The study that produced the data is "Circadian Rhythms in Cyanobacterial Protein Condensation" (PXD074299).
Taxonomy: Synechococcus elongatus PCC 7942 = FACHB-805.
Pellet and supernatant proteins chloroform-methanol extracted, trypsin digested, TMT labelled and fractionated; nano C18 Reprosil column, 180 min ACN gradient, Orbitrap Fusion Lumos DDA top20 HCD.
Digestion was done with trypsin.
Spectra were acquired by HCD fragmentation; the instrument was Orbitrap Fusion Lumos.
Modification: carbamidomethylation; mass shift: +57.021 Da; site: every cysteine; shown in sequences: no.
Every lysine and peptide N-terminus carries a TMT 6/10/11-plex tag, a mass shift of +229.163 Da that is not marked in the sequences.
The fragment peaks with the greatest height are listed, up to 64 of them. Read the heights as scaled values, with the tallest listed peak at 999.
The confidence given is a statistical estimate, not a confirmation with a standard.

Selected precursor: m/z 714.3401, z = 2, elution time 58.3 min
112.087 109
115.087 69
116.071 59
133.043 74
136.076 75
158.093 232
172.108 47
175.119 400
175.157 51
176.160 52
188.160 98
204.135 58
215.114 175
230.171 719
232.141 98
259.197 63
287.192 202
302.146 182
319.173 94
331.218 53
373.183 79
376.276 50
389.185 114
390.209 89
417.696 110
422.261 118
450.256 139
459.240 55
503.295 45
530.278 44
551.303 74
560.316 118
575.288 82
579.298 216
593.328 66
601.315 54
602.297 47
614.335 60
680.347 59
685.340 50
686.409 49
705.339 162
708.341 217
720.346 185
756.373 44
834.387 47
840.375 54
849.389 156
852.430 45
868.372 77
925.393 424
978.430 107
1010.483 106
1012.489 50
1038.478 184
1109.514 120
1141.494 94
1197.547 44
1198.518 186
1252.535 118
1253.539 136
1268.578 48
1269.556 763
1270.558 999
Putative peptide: GYEECGLASGR (almost certain)
PTMs: only the fixed ones
Molecular formula: C56[13C]4H95N16[15N]O21S
Error: -4.0 ppm
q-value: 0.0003
Neutral mass: 1426.666 Da
Order not shown by the fragments: none
Assignments: immonium R-NH3 at 112.087 | immonium C(cam) at 133.043 | immonium Y at 136.076 | y1-NH3 at 158.093 | y1 at 175.119 | y2-NH3 at 215.114 | intact tag at 230.171 | y2 at 232.141 | a1 at 259.197 | b1 at 287.192 | y3-NH3 at 302.146 | y3 at 319.173 | y4-NH3 at 373.183 | y4 at 390.209 | a2 at 422.261 | b2 at 450.256 | y5 at 503.295 | a3 at 551.303 | y6 at 560.316 | b3 at 579.298 | a4 at 680.347 | p-H2O²⁺ at 705.339 | b4 at 708.341 | y7 at 720.346 | a5 at 840.375 | y8 at 849.389 | b5 at 868.372 | b6 at 925.393 | y9 at 978.430 | a7 at 1010.483 | b7 at 1038.478 | b8 at 1109.514 | y10 at 1141.494